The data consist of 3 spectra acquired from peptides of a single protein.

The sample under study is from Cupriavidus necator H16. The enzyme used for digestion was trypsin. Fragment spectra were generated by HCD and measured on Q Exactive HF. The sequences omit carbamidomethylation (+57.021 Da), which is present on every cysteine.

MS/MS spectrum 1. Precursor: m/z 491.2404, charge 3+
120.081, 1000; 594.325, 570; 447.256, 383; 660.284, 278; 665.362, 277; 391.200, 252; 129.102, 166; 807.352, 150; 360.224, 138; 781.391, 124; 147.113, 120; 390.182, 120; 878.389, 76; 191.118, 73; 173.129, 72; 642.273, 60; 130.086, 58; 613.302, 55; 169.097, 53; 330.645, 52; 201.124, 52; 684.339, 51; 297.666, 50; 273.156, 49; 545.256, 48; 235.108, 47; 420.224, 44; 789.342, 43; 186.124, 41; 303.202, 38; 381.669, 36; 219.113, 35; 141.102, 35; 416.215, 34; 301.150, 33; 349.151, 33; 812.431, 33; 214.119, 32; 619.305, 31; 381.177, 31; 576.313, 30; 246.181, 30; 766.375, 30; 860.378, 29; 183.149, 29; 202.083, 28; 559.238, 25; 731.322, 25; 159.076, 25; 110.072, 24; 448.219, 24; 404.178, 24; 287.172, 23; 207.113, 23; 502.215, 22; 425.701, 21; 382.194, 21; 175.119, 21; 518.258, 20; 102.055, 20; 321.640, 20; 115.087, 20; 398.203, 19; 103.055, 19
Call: TGKEEDFAFSGGVK
Est. probability: 0.99
Fragment ions:
y1	147.113
y2	246.181
y3	303.202
y4	360.224
y5	447.256
y6	594.325
y6 2+	297.666
y7	665.362
y8	812.431
b2	159.076
b3	287.172
b4	416.215
b5	545.256
b6	660.284
b6 2+	330.645
b7	807.352
b7 2+	404.178
b8	878.389
y1-H2O	129.102
y1-NH3	130.086
y6-H2O	576.313
b4-H2O	398.203
b6-H2O	642.273
b6-H2O 2+	321.640
b7-H2O	789.342
b8-H2O	860.378
GK internal	186.124
FA-CO internal	191.118
SGG internal	202.083
FS-CO internal	207.113
GGV internal	214.119
FA internal	219.113
FS internal	235.108
SGGV internal	301.150
FSGG internal	349.151
KEED internal	502.215
imm E	102.055
imm F	120.081

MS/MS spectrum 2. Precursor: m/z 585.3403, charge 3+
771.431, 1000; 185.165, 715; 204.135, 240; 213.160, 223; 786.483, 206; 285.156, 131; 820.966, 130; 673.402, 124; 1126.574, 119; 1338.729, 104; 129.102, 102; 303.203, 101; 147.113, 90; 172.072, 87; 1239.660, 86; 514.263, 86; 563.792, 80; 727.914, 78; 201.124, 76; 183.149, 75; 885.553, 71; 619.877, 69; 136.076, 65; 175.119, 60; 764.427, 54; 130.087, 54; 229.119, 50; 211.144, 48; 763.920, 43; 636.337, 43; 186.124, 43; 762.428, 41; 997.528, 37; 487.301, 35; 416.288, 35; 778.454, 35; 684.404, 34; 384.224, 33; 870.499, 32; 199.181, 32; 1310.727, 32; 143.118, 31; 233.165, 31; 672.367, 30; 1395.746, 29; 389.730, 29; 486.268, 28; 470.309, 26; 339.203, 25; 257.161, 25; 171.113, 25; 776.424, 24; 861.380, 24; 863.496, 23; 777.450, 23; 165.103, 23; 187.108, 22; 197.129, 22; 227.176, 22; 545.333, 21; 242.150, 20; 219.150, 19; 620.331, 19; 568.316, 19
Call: LVSSEVRLPVEELVGK
Est. probability: 0.98
Fragment ions:
y1	147.113
y2	204.135
y3	303.203
y4	416.288
y5	545.333
y8	870.499
y11 2+	619.877
y12 2+	684.404
y13 2+	727.914
y15 2+	820.966
b2	213.160
b7	771.431
b12	1338.729
y1-H2O	129.102
y1-NH3	130.087
y2-H2O	186.124
y2-NH3	187.108
y14-H2O 2+	762.428
a2	185.165
a12	1310.727
LP-CO internal	183.149
PV internal	197.129
EV-CO internal	201.124
LP internal	211.144
EV internal	229.119
Probable second peptide in the scan: GNLVISVAAGIR (2+, m/z 585.35): b2 172.072, y1 175.119, b3 285.156, b4 384.224, y5 487.301, y7 673.402, y8 786.483, y9 885.553

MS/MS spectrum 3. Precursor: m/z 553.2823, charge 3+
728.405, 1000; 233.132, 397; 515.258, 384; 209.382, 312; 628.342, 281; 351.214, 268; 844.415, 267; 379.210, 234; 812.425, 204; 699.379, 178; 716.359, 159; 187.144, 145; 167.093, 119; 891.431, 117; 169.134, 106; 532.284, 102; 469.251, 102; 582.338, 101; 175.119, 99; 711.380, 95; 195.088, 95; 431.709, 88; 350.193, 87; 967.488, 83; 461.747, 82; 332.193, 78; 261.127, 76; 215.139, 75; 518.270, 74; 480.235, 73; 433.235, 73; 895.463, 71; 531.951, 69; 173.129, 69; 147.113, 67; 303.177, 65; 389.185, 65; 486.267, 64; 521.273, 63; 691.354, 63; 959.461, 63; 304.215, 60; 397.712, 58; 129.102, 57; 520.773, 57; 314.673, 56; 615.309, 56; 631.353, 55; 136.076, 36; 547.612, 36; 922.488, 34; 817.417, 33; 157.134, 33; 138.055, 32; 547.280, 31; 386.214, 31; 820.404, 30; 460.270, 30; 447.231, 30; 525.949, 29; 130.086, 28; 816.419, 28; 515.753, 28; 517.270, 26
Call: RSAAEIAM(+15.99)TELHAGGK
Est. probability: 0.99
Fragment ions:
y1	147.113
y4	332.193
y5	469.251
y6	582.338
y7	711.380
y8	812.425
y9	959.461
y9 2+	480.235
y10 2+	515.753
b4	386.214
b5	515.258
b6	628.342
b6 2+	314.673
b7	699.379
b7 2+	350.193
y1-H2O	129.102
y1-NH3	130.086
y8-H2O 2+	397.712
y9-CH4SO	895.463
parent-CH4SO 3+	531.951
parent-H2O 3+	547.280
parent-NH3 3+	547.612
LHAG internal	379.210
parent-CH4SO 3+ isotope	532.284

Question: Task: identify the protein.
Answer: DNA gyrase subunit B (gyrB, Q0KFR6).

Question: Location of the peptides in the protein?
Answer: RSAAEIAMTELHAGGK (100-115), TGKEEDFAFSGGVK (238-251), LVSSEVRLPVEELVGK (368-383).

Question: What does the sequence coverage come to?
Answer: 5% (46 of 841 residues).